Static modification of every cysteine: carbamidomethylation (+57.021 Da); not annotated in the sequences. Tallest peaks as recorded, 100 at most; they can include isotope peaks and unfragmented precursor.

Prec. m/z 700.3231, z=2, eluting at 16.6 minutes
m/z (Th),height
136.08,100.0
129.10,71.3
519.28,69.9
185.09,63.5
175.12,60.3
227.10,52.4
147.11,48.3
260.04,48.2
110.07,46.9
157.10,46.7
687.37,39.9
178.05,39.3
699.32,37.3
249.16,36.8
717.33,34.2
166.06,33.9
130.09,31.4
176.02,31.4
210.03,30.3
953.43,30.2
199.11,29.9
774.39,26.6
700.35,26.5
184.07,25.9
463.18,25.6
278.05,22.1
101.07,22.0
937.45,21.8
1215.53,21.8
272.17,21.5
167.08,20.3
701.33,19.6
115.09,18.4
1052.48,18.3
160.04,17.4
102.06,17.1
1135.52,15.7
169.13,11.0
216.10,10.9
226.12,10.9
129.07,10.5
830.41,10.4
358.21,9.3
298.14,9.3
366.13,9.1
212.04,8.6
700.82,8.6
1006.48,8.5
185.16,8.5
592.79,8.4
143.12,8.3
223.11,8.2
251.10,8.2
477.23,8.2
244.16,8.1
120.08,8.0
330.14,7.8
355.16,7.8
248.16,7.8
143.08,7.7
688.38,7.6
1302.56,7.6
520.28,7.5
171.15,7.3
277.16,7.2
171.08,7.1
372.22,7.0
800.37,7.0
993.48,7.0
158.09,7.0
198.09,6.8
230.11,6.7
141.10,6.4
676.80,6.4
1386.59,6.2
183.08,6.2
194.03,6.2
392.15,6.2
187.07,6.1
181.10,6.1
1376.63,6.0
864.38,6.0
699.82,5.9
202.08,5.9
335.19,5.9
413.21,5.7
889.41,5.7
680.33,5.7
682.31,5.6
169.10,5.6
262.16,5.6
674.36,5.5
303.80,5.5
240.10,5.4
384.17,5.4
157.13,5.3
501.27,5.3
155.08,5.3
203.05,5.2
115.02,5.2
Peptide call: PSYDYSPAPSSTK
How sure: 0.99
PTMs: none | Monoisotopic mass: 1398.6303 Da | Bonds covered: 10 of 12 | Protein: Nck-associated protein 5 (NCKAP5, O14513) | Protein positions: 943-955 | Organism: Homo sapiens | Precursor neutral mass: 1398.632 Da | Stretches of unproven order: P7-A8, P9-S10
Interpreted peaks: y1 at 147.11, y2 at 248.16, y3 at 335.19, y5 at 519.28, y7 at 687.37, y8 at 774.39, y9 at 937.45, y10 at 1052.48, y11 at 1215.53, y12 at 1302.56, b2 at 185.09, b4 at 463.18, y1-H2O at 129.10, y1-NH3 at 130.09, y5-H2O at 501.27, b2-H2O at 167.08, b3-H2O at 330.14, a2 at 157.10, int SYD at 366.13, Imm-Y at 136.08, y5 isotope at 520.28, y7 isotope at 688.38

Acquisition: Species sampled: Homo sapiens. Sample details: run type: fraction series; material: post-mortem brain tissue; clinical group: dementia; fraction: ERLIC fraction 07. The peptides come from proteins digested with trypsin. Spectra were acquired by HCD fragmentation.